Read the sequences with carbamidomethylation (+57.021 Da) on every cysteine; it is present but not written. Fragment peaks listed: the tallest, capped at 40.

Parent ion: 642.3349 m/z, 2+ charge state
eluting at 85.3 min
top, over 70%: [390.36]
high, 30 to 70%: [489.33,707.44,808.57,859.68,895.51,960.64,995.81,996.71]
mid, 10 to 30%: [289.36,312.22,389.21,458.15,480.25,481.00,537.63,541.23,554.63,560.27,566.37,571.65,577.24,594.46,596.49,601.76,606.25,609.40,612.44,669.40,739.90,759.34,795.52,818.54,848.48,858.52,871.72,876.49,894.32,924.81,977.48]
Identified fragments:
289.36  y3+
389.21  b4+
390.36  y4+
458.15  b5-H2O+
489.33  y5+
577.24  b6+
707.44  y7+
795.52  b8+
808.57  y8+
876.49  b9-H2O+
894.32  b9+
895.51  y9+
977.48  b10-H2O+
996.71  y10+
Candidates, best first:
  SSITSTAFVTGGR | very strong, 99%
Mods: none; Molecular formula: C54H90N16O20; Calculated mass: 1282.6517 Da; Cleavages seen: 7 of 12; Protein match: Tenascin-R (TNR, E1BKN2); Location: 1118-1130; Taxon: Bos taurus; Observed mass: 1282.655 Da

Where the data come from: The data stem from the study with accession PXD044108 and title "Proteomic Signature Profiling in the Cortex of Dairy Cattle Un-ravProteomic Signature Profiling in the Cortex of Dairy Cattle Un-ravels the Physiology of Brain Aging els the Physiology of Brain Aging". The biological source of the sample is Bos taurus. SDS lysis, sonication, trypsin digestion on S-Trap filters; nanoUPLC C18 column, 201 min gradient, LTQ Orbitrap XL, DDA with CID top 10; label-free quantification. Sample details: material: brain cortex; health: healthy; treatment: adult (7-12 years). Proteins were cut into peptides with trypsin. How were the ions fragmented? By CID. Fragment tolerance: 0.5 m/z.